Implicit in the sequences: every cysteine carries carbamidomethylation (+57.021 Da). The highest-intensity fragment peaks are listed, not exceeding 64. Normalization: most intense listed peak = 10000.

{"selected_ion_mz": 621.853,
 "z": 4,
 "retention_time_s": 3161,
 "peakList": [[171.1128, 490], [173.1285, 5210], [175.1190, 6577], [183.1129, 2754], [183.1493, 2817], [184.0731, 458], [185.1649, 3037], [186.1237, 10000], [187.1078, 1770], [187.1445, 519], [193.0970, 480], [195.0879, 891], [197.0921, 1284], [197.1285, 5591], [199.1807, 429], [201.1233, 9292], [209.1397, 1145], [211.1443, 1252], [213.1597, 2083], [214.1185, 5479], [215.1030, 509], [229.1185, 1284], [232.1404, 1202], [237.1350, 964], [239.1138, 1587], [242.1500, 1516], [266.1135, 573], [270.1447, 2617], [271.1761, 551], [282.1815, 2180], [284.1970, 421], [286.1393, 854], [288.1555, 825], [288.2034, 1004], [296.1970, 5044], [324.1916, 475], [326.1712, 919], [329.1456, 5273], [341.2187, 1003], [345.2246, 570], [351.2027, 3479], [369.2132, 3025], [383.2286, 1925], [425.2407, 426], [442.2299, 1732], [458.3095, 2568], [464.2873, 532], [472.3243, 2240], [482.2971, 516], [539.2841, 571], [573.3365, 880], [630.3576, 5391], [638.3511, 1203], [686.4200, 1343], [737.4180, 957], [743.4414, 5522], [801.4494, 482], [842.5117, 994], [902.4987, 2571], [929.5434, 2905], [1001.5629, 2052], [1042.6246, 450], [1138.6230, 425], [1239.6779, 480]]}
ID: NVDLPVVLQGPITHVTDVDAILR [0.99]
Modifications: none; Calculated monoisotopic mass: 2483.3748 Da; Intensity explained: 42%; Bonds covered: 15 of 22; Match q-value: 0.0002; Measured neutral mass: 2483.383 Da; Residues the ladder does not order: N1-V2, L8-I12, V18-D19, A20-I21
Matched peaks: 175.1190 is y1 | 186.1237 is a2 | 197.0921 is b2-NH3 | 214.1185 is b2 | 271.1761 is y2-NH3 | 286.1393 is internal VDA | 288.2034 is y2 | 296.1970 is internal PVV | 326.1712 is internal DLP | 329.1456 is b3 | 341.2187 is internal VLQ | 369.2132 is internal GPIT | 425.2407 is internal VDLP | 442.2299 is b4 | 472.3243 is y4 | 539.2841 is b5 | 638.3511 is b6 | 686.4200 is y6 | 737.4180 is b7 | 801.4494 is y7 | 902.4987 is y8 | 1001.5629 is y9 | 1138.6230 is y10 | 1239.6779 is y11
Likely interfering peptide: ISLSVLGDILGR, charge 2, m/z 621.88; its peaks: 201.1233 is b2 | 232.1404 is y2 | 345.2246 is y3 | 458.3095 is y4 | 573.3365 is y5 | 630.3576 is y6 | 743.4414 is y7 | 842.5117 is y8 | 929.5434 is y9 | 1042.6246 is y10

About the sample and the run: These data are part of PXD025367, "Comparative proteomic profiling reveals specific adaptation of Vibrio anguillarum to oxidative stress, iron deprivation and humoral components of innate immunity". Recorded for this sample: organism: Vibrio anguillarum. Proteins were proteolysed with trypsin. Peptides were fragmented with HCD and the spectra were recorded on Q Exactive.